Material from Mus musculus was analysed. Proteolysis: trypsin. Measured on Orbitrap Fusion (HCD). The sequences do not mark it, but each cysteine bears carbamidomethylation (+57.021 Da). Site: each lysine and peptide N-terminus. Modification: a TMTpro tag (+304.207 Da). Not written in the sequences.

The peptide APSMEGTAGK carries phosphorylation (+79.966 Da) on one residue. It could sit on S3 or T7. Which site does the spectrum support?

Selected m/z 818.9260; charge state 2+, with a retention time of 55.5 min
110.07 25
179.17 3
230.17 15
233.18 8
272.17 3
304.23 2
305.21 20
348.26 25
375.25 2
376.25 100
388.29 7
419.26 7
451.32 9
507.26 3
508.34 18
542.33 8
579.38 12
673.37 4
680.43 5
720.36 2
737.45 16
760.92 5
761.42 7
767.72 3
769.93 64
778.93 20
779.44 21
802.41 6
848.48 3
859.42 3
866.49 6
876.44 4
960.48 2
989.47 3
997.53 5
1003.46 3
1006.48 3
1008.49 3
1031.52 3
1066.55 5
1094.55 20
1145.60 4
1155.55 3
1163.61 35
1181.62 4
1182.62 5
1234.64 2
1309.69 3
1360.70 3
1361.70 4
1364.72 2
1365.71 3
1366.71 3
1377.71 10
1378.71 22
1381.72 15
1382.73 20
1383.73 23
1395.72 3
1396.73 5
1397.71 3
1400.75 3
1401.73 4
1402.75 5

S3, not T7, is consistent with y5 at 737.45, y6 at 866.49 and y7 at 997.53. Position of the modification: S3. Written out: APS[Phospho]MEGTAGK.

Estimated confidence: 0.90
Fragment assignments: y1 at 451.32; y2 at 508.34; y3 at 579.38; y4 at 680.43; y5 at 737.45; y6 at 866.49; y7 at 997.53; b1 at 376.25; y6-18 at 848.48; y8-98 at 1066.55; y9-98 at 1163.61; b3-98 at 542.33; b4-98 at 673.37; b5-98 at 802.41; b6-98 at 859.42; b7-98 at 960.48; b8-98 at 1031.52; a1 at 348.26; precursor-98^2 at 769.93; cleaved tag at 305.21